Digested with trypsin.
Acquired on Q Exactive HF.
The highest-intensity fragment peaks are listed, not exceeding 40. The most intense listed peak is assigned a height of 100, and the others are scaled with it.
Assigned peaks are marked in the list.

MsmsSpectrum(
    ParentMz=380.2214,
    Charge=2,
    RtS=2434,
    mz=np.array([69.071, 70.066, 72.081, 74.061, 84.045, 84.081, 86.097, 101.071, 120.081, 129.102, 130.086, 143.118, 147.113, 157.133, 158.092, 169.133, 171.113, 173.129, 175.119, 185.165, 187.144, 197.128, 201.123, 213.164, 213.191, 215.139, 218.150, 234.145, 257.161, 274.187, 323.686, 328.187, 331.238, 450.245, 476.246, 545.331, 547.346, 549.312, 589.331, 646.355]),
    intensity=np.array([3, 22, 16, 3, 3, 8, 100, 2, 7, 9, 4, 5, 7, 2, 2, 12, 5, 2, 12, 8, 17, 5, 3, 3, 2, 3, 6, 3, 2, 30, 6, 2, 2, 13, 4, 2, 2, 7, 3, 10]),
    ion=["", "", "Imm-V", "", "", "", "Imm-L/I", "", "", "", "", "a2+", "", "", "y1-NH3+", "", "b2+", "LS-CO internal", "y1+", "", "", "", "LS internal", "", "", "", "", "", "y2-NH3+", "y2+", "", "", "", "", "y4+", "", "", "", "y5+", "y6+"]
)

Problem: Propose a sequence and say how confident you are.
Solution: LGLSDVR
Confidence: firm

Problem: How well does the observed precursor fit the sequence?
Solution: Compared with the calculated m/z (380.2216), the error amounts to -0.5 ppm.

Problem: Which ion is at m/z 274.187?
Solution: The ion at m/z 274.187 is y2+, corresponding to the last 2 residues (VR), charge 1+.